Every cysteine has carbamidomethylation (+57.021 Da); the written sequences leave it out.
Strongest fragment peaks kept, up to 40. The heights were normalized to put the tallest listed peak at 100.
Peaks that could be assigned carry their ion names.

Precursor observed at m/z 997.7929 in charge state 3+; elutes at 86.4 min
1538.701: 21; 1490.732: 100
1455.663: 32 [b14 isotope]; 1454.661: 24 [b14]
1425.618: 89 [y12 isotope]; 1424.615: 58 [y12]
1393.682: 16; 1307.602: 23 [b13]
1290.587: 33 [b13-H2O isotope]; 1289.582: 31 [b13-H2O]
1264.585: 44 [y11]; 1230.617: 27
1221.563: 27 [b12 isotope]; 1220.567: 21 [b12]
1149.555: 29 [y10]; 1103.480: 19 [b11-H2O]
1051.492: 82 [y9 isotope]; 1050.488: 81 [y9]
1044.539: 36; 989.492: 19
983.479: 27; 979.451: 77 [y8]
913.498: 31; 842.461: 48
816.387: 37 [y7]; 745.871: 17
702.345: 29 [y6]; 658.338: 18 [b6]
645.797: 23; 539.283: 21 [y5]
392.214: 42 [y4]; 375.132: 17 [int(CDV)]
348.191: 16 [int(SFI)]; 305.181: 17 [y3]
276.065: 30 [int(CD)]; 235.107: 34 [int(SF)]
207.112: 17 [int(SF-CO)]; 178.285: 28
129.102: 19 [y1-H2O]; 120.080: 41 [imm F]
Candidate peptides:
#1 KLSEAESSDSSVSFICDVAYNYFSSAK (99%)
Calculated monoisotopic mass: 2990.3491 Da
Explained intensity: 72%
Bond coverage: 14 of 26
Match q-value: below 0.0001
Protein: E3 ubiquitin-protein ligase listerin (LTN1, O94822)
Measured neutral mass: 2990.357 Da
Residues whose order the peaks leave open: K1-E6, S7-V12, S25-K27

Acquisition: This sample is of Homo sapiens origin. Sample conditions: strain: U2OS; material: cells; genotype: overexpression of TMEM55B-GFP; extract: GFP immunoprecipitation, gel bands. Protease for the digest: trypsin. Precursors were fragmented using HCD; instrument: Orbitrap Fusion Lumos.